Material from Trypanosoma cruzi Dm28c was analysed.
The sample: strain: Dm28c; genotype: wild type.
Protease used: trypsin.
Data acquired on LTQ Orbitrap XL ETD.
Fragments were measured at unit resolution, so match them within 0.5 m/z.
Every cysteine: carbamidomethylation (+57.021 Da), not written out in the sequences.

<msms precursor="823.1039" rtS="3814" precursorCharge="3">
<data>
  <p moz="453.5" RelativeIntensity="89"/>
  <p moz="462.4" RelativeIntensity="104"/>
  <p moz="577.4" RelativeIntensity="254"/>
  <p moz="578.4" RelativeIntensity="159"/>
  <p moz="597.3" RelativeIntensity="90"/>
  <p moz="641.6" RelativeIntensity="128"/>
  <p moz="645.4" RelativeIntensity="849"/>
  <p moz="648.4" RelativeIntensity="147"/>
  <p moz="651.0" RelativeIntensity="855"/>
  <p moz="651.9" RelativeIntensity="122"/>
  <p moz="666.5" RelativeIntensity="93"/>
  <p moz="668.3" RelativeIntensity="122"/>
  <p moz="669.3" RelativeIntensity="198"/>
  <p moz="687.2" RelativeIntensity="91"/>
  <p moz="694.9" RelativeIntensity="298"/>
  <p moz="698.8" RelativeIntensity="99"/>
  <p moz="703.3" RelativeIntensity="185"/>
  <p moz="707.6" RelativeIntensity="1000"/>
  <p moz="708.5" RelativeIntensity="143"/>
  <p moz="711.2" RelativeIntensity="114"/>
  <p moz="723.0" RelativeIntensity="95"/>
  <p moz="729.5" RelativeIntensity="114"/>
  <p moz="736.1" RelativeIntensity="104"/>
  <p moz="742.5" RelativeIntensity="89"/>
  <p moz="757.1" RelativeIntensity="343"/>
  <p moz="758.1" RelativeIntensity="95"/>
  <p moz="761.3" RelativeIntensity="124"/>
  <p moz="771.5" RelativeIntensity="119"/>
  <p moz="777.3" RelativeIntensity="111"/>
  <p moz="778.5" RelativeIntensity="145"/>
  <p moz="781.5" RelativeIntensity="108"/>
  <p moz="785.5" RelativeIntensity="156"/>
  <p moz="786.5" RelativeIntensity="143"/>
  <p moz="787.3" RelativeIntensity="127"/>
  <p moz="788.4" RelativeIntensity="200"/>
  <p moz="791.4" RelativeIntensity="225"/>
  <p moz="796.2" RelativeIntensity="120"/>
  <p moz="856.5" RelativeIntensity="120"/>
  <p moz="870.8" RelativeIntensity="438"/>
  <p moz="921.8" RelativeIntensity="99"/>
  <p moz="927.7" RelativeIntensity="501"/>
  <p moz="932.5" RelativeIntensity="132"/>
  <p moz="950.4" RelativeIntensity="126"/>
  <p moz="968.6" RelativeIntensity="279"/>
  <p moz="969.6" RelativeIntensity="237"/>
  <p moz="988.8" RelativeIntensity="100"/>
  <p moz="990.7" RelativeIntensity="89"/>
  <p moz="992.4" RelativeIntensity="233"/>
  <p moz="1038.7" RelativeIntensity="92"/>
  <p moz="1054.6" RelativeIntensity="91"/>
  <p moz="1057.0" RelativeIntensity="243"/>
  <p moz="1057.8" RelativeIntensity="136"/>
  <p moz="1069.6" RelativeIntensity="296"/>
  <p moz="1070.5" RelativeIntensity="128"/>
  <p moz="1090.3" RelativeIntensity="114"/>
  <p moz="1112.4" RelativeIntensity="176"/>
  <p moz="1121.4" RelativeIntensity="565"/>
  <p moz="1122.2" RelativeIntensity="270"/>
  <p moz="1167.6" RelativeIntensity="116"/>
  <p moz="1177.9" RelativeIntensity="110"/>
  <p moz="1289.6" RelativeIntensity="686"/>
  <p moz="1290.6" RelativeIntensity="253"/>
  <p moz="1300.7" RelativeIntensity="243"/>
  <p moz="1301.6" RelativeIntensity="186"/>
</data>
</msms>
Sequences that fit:
1. LLEEENVQVLPGTIFHAPGFTR: 99%
Calculated monoisotopic mass: 2466.2907 Da
Mass error: -0.3 ppm
Share of listed intensity explained: 39%
Cleavages seen: 12 of 21
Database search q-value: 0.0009
Neutral mass: 2466.290 Da
Order not shown by the fragments: V7-Q8, P11-I14, P18-R22
Annotation: 577.4: y(5)+; 648.4: y(6)+; 651.0: y(12)++; 707.6: y(13)++; 757.1: y(14)++; 785.5: y(7)+; 870.8: y(16)++; 927.7: y(17)++; 932.5: y(8)+; 992.4: y(18)++; 1054.6: b(9)+; 1121.4: y(20)++; 1167.6: b(10)+; 1177.9: y(21)++; 1300.7: y(12)+; 1301.6: y(12)+ isotope